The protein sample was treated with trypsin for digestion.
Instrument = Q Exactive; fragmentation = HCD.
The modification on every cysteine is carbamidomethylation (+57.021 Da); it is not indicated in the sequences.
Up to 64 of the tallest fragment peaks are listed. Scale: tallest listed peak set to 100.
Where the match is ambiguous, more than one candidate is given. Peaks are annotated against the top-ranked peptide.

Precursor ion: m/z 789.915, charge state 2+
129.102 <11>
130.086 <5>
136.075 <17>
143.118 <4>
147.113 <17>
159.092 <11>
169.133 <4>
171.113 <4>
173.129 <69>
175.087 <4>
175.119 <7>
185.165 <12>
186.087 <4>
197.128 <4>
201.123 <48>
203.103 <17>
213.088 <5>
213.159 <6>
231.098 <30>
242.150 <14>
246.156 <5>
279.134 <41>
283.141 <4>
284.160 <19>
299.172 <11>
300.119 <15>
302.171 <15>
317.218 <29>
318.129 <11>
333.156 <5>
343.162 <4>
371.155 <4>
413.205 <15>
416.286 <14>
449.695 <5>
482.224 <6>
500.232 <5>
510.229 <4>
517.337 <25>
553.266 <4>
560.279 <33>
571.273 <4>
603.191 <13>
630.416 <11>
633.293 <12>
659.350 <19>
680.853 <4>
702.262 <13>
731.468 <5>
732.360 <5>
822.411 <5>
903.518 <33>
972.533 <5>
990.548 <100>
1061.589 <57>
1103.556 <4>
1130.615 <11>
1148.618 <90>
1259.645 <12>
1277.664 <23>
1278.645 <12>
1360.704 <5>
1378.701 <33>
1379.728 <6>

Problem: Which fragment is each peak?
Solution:
- 147.113: y(1) +K
- 317.218: y(3) +GI
- 416.286: y(4) +V
- 517.337: y(5) +T
- 630.416: y(6) +L
- 731.468: y(7) +T
- 903.518: y(9) +DG
- 990.548: y(10) +S
- 1061.589: y(11) +A
- 1148.618: y(12) +S
- 1277.664: y(13) +E
- 1378.701: y(14) +T
- 201.123: b(2) +SI
- 302.171: b(3) +T
- 129.102: y(1)-H2O
- 130.086: y(1)-NH3
- 972.533: y(10)-H2O
- 1130.615: y(12)-H2O
- 1259.645: y(13)-H2O
- 1360.704: y(14)-H2O
- 680.853: y(14)-H2O^2
- 284.160: b(3)-H2O
- 413.205: b(4)-H2O
- 500.232: b(5)-H2O
- 571.273: b(6)-H2O
- 173.129: a(2)
- 143.118: internal-GI-CO
- 171.113: internal-GI
- 203.103: internal-TE-CO
- 213.088: internal-TE-H2O
- 231.098: internal-TE
- 300.119: internal-TES-H2O
- 318.129: internal-TES

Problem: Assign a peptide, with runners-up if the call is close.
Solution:
- SITESASDGTLTVGIK: 0.99

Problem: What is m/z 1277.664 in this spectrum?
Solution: m/z 1277.664, ion y(13), the last 13 residues (ESASDGTLTVGIK), charge 1+.